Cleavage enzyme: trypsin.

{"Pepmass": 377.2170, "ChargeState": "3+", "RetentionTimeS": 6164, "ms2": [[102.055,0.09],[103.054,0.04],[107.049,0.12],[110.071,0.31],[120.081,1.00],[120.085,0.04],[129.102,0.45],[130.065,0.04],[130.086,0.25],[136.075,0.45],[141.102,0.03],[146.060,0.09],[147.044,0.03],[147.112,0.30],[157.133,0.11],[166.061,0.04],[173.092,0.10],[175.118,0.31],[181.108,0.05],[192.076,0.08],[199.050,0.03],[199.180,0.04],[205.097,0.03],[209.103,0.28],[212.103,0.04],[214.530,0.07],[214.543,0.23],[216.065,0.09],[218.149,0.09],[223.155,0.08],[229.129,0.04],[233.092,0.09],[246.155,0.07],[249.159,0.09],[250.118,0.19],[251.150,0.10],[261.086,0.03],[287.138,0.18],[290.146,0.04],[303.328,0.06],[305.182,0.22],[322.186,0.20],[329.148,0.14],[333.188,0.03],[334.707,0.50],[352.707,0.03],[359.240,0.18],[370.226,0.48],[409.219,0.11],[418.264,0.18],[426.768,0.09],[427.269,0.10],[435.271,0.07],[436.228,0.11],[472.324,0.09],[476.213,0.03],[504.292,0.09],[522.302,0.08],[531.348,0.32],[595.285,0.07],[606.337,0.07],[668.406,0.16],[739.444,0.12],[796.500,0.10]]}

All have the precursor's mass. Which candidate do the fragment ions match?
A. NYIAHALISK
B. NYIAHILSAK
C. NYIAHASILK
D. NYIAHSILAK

NYIAHILSAK, option B.

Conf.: 99%
Fragment ions:
110.071  imm H
129.102  y1-H2O
130.086  y1-NH3
136.075  imm Y
147.112  y1
218.149  y2
250.118  a2
261.086  b2-NH3
305.182  y3
322.186  int IAH
334.707  y6²⁺
370.226  y7²⁺
418.264  y4
426.768  y8²⁺
435.271  int IAHI
531.348  y5
668.406  y6
739.444  y7